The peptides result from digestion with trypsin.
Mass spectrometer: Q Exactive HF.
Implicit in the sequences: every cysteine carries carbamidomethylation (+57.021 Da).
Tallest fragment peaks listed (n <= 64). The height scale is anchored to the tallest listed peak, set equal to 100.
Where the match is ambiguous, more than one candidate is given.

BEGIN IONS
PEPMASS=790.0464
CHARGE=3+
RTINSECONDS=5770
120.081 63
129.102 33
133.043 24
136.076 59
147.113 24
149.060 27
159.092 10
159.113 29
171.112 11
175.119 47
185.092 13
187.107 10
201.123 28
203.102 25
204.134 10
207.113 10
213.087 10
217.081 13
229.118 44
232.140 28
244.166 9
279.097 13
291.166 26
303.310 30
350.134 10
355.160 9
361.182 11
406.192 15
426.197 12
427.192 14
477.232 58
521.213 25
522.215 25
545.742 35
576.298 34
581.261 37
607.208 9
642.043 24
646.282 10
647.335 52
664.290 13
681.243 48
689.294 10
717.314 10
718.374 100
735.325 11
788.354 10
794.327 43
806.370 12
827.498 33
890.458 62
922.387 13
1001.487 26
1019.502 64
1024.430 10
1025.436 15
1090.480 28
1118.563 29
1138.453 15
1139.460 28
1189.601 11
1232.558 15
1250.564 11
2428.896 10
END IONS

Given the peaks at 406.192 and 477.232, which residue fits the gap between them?
A residue mass of 71.037, that of alanine (A), matches the observed gap of 71.040.

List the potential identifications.
TTGFDAAAATGGSAAVETAAAVADSGK 0.99

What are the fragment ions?
718.374: y_8+; 1019.502: y_11+; 120.081: Imm-F; 890.458: y_10+; 477.232: y_5+; 647.335: y_7+; 229.118: internal VE; 576.298: y_6+; 129.102: y_1-H2O+; 1118.563: y_12+; 201.123: internal VE-CO; 1090.480: b_13-H2O+; 291.166: y_3+; 1001.487: y_11-H2O+; 522.215: b_5+; 203.102: b_2+; 147.113: y_1+; 406.192: y_4+; 1232.558: b_15-H2O+; 664.290: b_7+; 185.092: b_2-H2O+; 806.370: b_9+; 171.112: internal AV; 735.325: b_8+; 1250.564: b_15+; 1189.601: y_13+; 788.354: b_9-H2O+; 204.134: y_2+; 187.107: y_2-NH3+; 646.282: b_7-H2O+; 717.314: b_8-H2O+

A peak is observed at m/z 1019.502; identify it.
m/z: 1019.502 | Ion: y_11+ | Description: the last 11 residues (ETAAAVADSGK), charge 1+

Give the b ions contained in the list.
b2, b5, b7, b8, b9 and b15.

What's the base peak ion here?
Peak at m/z 718.374, assigned y_8+: the last 8 residues (AAVADSGK), charge 1+.